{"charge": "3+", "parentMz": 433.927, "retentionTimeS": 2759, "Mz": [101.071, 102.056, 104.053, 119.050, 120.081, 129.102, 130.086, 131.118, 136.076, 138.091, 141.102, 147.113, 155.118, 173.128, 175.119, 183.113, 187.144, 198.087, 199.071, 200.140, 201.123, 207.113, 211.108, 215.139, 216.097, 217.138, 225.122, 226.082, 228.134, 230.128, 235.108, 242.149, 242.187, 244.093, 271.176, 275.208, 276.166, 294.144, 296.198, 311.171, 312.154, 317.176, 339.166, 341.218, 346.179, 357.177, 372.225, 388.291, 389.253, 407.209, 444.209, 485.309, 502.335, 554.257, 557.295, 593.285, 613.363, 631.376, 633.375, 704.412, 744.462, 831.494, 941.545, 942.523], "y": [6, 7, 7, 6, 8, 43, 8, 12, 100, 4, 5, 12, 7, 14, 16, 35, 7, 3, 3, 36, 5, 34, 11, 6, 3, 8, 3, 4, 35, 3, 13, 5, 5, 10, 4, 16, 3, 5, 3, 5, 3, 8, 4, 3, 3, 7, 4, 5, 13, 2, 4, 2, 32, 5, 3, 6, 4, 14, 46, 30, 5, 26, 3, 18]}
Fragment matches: 147.113 is y1; 275.208 is y2; 388.291 is y3; 502.335 is y4; 631.376 is y5; 744.462 is y6; 831.494 is y7; 228.134 is b2; 341.218 is b3; 129.102 is y1-H2O; 130.086 is y1-NH3; 485.309 is y4-NH3; 613.363 is y5-H2O; 941.545 is y8-H2O; 942.523 is y8-NH3; 211.108 is b2-NH3; 200.140 is a2; 339.166 is int LEN-H2O; 357.177 is int LEN; 444.209 is int SLEN; 101.071 is Q immonium; 102.056 is E immonium
Peptide candidates:
1) LNLQSLENLKK (near certain)
Modifications: none; Chemical formula: C57H102N16O18; Monoisotopic mass: 1298.7558 Da; Share of listed intensity explained: 39%; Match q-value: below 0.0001; Neutral mass: 1298.759 Da

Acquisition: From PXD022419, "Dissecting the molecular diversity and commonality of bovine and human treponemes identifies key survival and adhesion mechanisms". Sample details: material: cell pellet. Proteins were proteolysed with trypsin. MS instrument: Q Exactive.